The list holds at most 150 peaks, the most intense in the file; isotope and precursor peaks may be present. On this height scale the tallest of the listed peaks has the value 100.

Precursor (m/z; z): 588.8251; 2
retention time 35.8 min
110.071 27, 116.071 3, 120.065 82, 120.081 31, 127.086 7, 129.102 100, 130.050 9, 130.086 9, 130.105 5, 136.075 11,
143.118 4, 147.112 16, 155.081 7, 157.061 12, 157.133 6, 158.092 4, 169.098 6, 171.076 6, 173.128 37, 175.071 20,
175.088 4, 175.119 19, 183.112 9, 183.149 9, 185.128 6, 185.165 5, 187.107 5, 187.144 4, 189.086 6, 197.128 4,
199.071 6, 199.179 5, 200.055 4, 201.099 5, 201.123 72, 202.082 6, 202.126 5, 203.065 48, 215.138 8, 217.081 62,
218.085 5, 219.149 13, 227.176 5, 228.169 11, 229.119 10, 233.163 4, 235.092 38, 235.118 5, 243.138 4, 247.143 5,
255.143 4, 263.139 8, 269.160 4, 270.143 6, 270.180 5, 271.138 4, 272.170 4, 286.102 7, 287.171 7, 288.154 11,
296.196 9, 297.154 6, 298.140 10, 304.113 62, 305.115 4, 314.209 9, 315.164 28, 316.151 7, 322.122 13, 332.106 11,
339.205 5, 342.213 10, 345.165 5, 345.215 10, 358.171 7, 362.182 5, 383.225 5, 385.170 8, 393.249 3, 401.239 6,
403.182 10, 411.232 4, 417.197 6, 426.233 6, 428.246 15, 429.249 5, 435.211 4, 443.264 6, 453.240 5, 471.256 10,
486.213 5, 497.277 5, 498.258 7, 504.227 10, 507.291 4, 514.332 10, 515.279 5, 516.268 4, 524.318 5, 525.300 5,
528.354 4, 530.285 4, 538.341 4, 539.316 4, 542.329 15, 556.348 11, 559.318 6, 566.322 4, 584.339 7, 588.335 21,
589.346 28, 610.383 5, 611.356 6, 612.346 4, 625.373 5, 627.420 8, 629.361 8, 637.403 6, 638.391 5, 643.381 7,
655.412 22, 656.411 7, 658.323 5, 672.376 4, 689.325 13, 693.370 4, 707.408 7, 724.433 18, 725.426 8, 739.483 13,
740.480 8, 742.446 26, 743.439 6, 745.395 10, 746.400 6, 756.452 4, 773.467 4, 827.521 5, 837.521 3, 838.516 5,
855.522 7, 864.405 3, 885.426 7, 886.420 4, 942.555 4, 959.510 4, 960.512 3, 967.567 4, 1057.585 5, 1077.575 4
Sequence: VKNSLLSLSDT
Match probability: 0.99
Competing matches: none
Modified residues: none
Elemental formula: C50H89N13O19
Calculated monoisotopic mass: 1175.6398 Da
Mass error: -3.5 ppm
Share of listed intensity explained: 38%
Backbone bonds with an ion: 9 of 10
Species: Homo sapiens
Precursor neutral mass: 1175.636 Da
Residues the ladder does not order: S4-L5
Annotation: y1 (120.065), y2-H2O (217.081), y2-H2O 13C (218.085), b2 (228.169), y2 (235.092), int SLS-H2O (270.143), int SLS (288.154), int SLL-H2O (296.196), int NSL-H2O (297.154), int LSD-H2O (298.140), y3-H2O (304.113), y3-H2O 13C (305.115), int SLL (314.209), int NSL (315.164), int LSD (316.151), y3 (322.122), b3 (342.213), int SLLS (401.239), int SLSD (403.182), b4-H2O (411.232), y4-H2O (417.197), int NSLL (428.246), int NSLL 13C (429.249), y4 (435.211), int KNSL (443.264), y5-H2O (504.227), a5 (514.332), b5-H2O (524.318), b5-NH3 (525.300), y10-H2O 2+ (530.285), b5 (542.329), a6 (627.420), b6-H2O (637.403), b6-NH3 (638.391), b6 (655.412), b6 13C (656.411), b7-H2O (724.433), b7-NH3 (725.426), b7 (742.446), b8-H2O (837.521), b8 (855.522), b9 (942.555), b10 (1057.585), y10 (1077.575)

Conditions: The biological material was derived from Homo sapiens. enzyme=trypsin. Instrument: Orbitrap Exploris 480; fragmentation: HCD.